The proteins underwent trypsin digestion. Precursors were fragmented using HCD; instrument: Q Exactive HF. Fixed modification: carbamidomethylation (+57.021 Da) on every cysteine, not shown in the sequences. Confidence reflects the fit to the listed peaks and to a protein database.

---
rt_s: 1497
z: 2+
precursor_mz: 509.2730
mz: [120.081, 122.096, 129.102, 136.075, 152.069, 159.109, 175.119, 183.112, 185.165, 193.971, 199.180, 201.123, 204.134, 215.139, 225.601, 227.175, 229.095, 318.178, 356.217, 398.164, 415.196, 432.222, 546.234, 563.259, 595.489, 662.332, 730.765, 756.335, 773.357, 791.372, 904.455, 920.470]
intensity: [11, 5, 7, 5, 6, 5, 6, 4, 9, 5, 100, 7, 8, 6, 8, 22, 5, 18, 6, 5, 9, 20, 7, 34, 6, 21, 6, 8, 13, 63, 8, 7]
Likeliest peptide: LIEVMNNGK
Confidence: 99%
Competing matches: nothing close
Modified residues: none | Elemental formula: C43H76N12O14S | Mass error: -1.0 ppm | Share of listed intensity explained: 76% | Backbone bonds with an ion: 7 of 8 | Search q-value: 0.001 | Measured neutral mass: 1016.531 Da | Order not shown by the fragments: G8-K9
Ions assigned: 129.102 is y1-H2O, 199.180 is a2, 204.134 is y2, 227.175 is b2, 229.095 is int. NN, 318.178 is y3, 356.217 is b3, 415.196 is y4-NH3, 432.222 is y4, 546.234 is y5-NH3, 563.259 is y5, 662.332 is y6, 773.357 is y7-H2O, 791.372 is y7, 904.455 is y8